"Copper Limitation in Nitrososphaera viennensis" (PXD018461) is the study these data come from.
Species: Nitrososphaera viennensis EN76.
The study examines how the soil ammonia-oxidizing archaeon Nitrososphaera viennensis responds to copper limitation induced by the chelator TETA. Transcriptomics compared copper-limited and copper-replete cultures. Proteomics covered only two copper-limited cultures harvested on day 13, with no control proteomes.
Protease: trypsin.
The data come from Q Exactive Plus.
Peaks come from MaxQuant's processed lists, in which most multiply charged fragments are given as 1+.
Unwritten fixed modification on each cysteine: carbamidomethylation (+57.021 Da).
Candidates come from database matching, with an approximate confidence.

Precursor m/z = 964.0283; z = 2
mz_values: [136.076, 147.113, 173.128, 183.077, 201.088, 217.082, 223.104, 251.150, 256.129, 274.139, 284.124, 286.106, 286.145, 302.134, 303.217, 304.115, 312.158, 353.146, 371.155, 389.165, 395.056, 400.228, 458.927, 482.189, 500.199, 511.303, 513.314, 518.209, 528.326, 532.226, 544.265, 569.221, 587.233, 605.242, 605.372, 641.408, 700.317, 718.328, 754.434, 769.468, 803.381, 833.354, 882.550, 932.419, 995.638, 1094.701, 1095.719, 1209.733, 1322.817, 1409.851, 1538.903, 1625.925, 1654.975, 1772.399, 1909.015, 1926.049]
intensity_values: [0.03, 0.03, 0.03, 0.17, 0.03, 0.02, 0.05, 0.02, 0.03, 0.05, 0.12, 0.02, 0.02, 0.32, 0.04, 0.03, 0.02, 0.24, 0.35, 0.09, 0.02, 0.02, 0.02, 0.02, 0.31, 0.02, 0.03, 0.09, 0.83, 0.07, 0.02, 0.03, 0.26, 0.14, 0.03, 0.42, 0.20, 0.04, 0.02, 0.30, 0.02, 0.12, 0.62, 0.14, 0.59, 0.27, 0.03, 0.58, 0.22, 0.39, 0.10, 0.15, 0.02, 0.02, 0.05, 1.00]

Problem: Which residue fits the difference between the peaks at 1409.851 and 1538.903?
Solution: The interval measures 129.052 and matches glutamate (E), residue mass 129.043.

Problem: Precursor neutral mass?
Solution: 1926.042 Da, obtained as 2 × (m/z − 1.00728).

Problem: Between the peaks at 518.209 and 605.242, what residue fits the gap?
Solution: Spacing 87.033 -> serine (S), residue mass 87.032.

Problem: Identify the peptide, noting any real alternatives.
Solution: [+42.0106]-SATSESLDVILQLPQRK (confidence 0.99)

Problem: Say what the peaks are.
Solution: 147.113 is y1 | 303.217 is y2 | 528.326 is y4 | 641.408 is y5 | 769.468 is y6 | 882.550 is y7 | 995.638 is y8 | 1094.701 is y9 | 1209.733 is y10 | 605.372 is y10(2+) | 1322.817 is y11 | 1409.851 is y12 | 1538.903 is y13 | 1625.925 is y14 | 201.088 is b2 | 302.134 is b3 | 389.165 is b4 | 518.209 is b5 | 605.242 is b6 | 718.328 is b7 | 833.354 is b8 | 932.419 is b9 | 511.303 is y4-NH3 | 183.077 is b2-H2O | 284.124 is b3-H2O | 371.155 is b4-H2O | 500.199 is b5-H2O | 587.233 is b6-H2O | 700.317 is b7-H2O | 274.139 is a3 | 217.082 is internal SE | 286.106 is internal SES-H2O | 304.115 is internal SES

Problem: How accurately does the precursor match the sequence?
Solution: The expected m/z is 964.0284, making the error -0.1 ppm.